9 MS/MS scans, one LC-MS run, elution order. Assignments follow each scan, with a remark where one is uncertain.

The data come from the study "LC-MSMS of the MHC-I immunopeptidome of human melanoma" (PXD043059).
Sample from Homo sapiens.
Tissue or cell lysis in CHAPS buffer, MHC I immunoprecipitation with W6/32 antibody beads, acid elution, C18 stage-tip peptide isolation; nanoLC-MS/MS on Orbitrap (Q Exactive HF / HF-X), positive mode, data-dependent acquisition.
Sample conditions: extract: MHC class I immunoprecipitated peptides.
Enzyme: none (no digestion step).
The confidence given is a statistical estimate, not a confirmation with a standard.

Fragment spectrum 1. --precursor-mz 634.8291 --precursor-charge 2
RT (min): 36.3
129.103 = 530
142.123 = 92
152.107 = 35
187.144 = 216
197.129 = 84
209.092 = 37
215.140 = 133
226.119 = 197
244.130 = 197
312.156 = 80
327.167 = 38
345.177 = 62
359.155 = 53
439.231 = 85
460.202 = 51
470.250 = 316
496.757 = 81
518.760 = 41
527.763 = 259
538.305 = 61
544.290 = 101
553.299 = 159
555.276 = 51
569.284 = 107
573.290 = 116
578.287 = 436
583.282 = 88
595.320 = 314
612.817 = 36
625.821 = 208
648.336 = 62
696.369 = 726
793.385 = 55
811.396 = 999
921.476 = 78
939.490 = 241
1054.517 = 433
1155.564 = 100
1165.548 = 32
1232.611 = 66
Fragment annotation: 439.23: y(3), 538.31: y(4), 595.32: y(5), 696.37: y(6), 811.40: y(7), 939.49: y(8), 470.25: y(8) 2+, 1054.52: y(9), 527.76: y(9) 2+, 1155.56: y(10), 578.29: y(10) 2+, 215.14: b(2), 573.29: b(5), 544.29: b(10) 2+, 793.39: y(7)-H2O, 921.48: y(8)-H2O, 518.76: y(9)-H2O 2+, 569.28: y(10)-H2O 2+, 197.13: b(2)-H2O, 312.16: b(3)-H2O, 555.28: b(5)-H2O, 187.14: a(2), 625.82: p-H2O 2+, 244.13: int DK, 327.17: int TDK-H2O, 345.18: int TDK, 359.16: int DKD, 460.20: int TDKD
Best match: LTDKDTGVTRY
Reliability: confident
Next best: -
Share of listed intensity explained: 80%
Backbone bonds with an ion: 9 of 10
Source protein: MAP kinase-activating death domain protein (MADD, Q8WXG6)
Position in protein: 81-91
Precursor neutral mass: 1267.644 Da
Residues the ladder does not order: T9-R10

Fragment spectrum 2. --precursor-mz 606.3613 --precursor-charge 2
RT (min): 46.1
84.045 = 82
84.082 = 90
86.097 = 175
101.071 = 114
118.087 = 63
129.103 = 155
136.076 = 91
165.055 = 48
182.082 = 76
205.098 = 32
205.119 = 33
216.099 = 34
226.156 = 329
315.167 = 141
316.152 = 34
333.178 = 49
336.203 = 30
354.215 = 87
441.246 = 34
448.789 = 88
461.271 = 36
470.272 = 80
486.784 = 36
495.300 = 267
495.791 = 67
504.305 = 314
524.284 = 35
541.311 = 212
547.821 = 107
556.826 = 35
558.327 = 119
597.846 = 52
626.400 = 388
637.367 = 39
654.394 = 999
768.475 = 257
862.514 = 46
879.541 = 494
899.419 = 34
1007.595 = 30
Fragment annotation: 118.09: y(1), 205.12: y(2), 333.18: y(3), 461.27: y(4), 558.33: y(5), 336.20: y(6) 2+, 470.27: b(4), 541.31: b(5), 654.39: b(6), 879.54: b(8), 1007.60: b(9), 504.31: b(9) 2+, 547.82: b(10) 2+, 315.17: y(3)-H2O, 316.15: y(3)-NH3, 524.28: b(5)-NH3, 637.37: b(6)-NH3, 862.51: b(8)-NH3, 495.30: b(9)-H2O 2+, 495.79: b(9)-NH3 2+, 626.40: a(6), 597.85: p-NH3 2+, 216.10: int QS, 226.16: int PK, 354.22: int PKQ, 441.25: int PKQS, 84.05: immonium E-H2O, 84.08: immonium K-NH3, 86.10: immonium L/I, 101.07: immonium Q
Best match: RLAEALPKQSV
Reliability: confident
Next best: -
Share of listed intensity explained: 84%
Backbone bonds with an ion: 7 of 10
Source protein: Transcription factor BTF3 (BTF3, P20290)
Position in protein: 164-174
Precursor neutral mass: 1210.708 Da
Residues the ladder does not order: R1-E4

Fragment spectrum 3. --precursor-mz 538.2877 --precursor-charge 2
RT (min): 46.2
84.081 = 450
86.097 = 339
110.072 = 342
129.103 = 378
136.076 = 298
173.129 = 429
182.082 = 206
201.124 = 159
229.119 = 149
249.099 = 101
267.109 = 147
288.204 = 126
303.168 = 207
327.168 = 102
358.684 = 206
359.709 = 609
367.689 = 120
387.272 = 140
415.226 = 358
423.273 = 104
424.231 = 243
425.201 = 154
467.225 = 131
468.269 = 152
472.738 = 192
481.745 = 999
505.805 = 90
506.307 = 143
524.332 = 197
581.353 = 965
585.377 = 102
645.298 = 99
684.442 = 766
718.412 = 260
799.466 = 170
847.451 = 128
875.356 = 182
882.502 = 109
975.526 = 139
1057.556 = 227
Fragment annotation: 288.20: y(2), 387.27: y(3), 524.33: y(4), 581.35: y(5), 718.41: y(6), 359.71: y(6) 2+, 847.45: y(7), 424.23: y(7) 2+, 481.75: y(8) 2+, 229.12: b(2), 472.74: b(8) 2+, 415.23: y(7)-H2O 2+, 201.12: a(2), 249.10: int EH-H2O, 267.11: int EH, 86.10: immonium L/I, 110.07: immonium H
Best match: LDEHGHVRI
Reliability: confident
Next best: -
Share of listed intensity explained: 52%
Backbone bonds with an ion: 8 of 8
Source protein: Beta-adrenergic receptor kinase 1 (GRK2, P25098)
Position in protein: 325-333
Precursor neutral mass: 1074.561 Da
Residues the ladder does not order: none

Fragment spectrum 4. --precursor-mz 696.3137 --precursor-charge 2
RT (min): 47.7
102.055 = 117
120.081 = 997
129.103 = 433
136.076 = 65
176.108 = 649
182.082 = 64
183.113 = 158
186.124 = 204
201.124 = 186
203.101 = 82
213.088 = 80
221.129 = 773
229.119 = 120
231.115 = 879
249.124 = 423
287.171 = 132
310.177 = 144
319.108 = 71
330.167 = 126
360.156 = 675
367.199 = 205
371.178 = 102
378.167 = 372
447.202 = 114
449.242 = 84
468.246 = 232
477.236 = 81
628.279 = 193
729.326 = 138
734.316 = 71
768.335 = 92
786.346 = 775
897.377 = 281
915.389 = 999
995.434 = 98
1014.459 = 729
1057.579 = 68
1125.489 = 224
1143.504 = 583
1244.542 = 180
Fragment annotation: 367.20: y(3), 628.28: y(6), 729.33: y(7), 786.35: y(8), 915.39: y(9), 1014.46: y(10), 1143.50: y(11), 1244.54: y(12), 249.12: b(2), 378.17: b(3), 477.24: b(4), 768.34: y(8)-H2O, 897.38: y(9)-H2O, 1125.49: y(11)-H2O, 231.12: b(2)-H2O, 360.16: b(3)-H2O, 221.13: a(2), 449.24: a(4), 186.12: int GK, 201.12: int EV-CO, 229.12: int EV, 287.17: int TGK, 330.17: int TEV, 102.06: immonium E, 120.08: immonium F, 136.08: immonium Y
Best match: FTEVEGTCTGKYG
Reliability: confident
Next best: -
Share of listed intensity explained: 80%
Backbone bonds with an ion: 8 of 12
Source protein: DNA-directed RNA polymerase II subunit RPB7 (POLR2G, P62487)
Position in protein: 31-43
Precursor neutral mass: 1390.613 Da
Residues the ladder does not order: C8-G10, K11-G13

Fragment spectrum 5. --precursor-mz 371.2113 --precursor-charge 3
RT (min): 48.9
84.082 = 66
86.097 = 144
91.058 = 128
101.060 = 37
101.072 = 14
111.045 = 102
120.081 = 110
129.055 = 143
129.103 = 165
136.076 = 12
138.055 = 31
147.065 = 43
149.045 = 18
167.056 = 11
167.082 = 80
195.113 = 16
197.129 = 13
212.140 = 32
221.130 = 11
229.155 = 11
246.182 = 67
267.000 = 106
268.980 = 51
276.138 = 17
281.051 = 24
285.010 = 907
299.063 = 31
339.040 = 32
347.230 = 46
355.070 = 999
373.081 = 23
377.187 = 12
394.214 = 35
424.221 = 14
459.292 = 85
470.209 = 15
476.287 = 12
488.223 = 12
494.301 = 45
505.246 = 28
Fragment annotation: 246.18: y(2), 347.23: y(3), 494.30: y(4), 276.14: b(2), 377.19: b(3), 505.25: b(4), 229.16: y(2)-NH3, 476.29: y(4)-H2O, 212.14: b(2)-CH4SO, 488.22: b(4)-NH3, 84.08: immonium K-NH3, 86.10: immonium L/I, 101.07: immonium Q, 120.08: immonium F
Best match: KM[Oxidation]TQLFTKV
Reliability: probable
Next best: -
Share of listed intensity explained: 16%
Backbone bonds with an ion: 6 of 8
Source protein: Hypoxia-inducible factor 1-alpha (HIF1A, Q16665)
Position in protein: 370-378
Precursor neutral mass: 1110.612 Da
Residues the ladder does not order: K1-M2, K8-V9

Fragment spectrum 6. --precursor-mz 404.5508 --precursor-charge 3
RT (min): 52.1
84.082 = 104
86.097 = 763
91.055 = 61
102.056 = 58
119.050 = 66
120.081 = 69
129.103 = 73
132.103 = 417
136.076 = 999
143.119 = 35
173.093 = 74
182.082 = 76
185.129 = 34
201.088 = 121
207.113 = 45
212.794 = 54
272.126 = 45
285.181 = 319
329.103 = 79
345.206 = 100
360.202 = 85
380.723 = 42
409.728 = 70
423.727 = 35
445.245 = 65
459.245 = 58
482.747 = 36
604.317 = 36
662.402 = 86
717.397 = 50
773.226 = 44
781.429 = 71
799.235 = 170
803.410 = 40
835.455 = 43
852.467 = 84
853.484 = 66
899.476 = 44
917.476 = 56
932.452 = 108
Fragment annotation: 132.10: y(1), 717.40: b(6), 423.73: b(7) 2+, 917.48: b(8), 459.25: b(8) 2+, 853.48: b(8)-CH4SO, 899.48: b(8)-H2O, 173.09: int AE-CO, 185.13: int IA, 201.09: int AE, 272.13: int AEA, 84.08: immonium K-NH3, 86.10: immonium L/I, 102.06: immonium E, 136.08: immonium Y
Best match: KM[Oxidation]KEIAEAYL
Reliability: probable
Next best: -
Share of listed intensity explained: 60%
Backbone bonds with an ion: 4 of 9
Precursor neutral mass: 1210.631 Da
Residues the ladder does not order: K1-A6

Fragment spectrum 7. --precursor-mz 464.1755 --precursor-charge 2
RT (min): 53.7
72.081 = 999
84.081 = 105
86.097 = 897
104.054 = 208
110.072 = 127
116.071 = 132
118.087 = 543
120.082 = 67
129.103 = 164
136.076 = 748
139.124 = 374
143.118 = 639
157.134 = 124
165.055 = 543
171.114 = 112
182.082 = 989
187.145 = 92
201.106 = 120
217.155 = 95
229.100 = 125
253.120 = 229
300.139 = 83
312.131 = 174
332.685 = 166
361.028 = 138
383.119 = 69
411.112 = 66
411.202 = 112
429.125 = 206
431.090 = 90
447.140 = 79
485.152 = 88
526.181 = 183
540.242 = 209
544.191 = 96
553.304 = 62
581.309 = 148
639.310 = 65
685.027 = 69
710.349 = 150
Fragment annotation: 182.08: y(1), 253.12: y(2), 447.14: b(4), 544.19: b(5), 429.13: b(4)-H2O, 526.18: b(5)-H2O, 300.14: int PMA, 104.05: immonium M, 136.08: immonium Y
Best match: ESDDPMAY
Reliability: confident
Next best: -
Share of listed intensity explained: 29%
Backbone bonds with an ion: 4 of 7
Source protein: Endoplasmin (HSP90B1, P14625)
Position in protein: 365-372
Precursor neutral mass: 926.336 Da
Residues the ladder does not order: E1-D4

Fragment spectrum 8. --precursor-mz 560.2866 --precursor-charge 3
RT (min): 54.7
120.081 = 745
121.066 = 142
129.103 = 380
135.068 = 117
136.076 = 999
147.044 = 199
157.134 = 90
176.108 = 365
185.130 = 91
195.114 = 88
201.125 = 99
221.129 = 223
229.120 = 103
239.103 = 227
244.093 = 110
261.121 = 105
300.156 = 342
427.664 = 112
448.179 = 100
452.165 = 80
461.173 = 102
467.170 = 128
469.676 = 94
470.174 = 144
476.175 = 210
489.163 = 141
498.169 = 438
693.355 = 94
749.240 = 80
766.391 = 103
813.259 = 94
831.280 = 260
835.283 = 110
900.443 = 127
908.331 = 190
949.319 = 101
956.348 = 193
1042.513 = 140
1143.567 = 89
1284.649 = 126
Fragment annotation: 261.12: y(2), 195.11: y(3) 2+, 766.39: y(14) 2+, 244.09: y(2)-NH3, 221.13: a(2), 120.08: immonium F
Best match: FTDTERLIGDAAKNQ
Reliability: possible
Next best: -
Precursor neutral mass: 1677.838 Da

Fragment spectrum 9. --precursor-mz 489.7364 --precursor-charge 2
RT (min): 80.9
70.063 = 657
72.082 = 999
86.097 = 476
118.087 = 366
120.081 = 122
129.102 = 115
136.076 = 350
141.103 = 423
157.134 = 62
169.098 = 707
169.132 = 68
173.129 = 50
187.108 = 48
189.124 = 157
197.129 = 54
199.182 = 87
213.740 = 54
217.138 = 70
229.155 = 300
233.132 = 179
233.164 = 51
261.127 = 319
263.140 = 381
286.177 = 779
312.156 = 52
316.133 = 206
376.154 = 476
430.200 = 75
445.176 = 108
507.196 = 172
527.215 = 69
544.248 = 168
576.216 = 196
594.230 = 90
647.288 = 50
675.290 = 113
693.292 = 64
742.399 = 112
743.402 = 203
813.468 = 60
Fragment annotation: 118.09: y(1), 189.12: y(2), 286.18: y(3), 261.13: b(2), 376.15: b(3), 507.20: b(4), 594.23: b(5), 693.29: b(6), 197.13: b(2)-CH4SO, 312.16: b(3)-CH4SO, 576.22: b(5)-H2O, 675.29: b(6)-H2O, 233.13: a(2), 141.10: int PA-CO, 169.10: int PA, 187.11: int SV, 70.06: immonium P, 72.08: immonium V, 86.10: immonium L/I
Best match: M[Oxidation]LDMSVPAV
Reliability: confident
Next best: -
Share of listed intensity explained: 70%
Backbone bonds with an ion: 7 of 8
Source protein: Lon protease homolog 2, peroxisomal (LONP2, Q86WA8)
Position in protein: 160-168
Precursor neutral mass: 977.458 Da
Residues the ladder does not order: M1-L2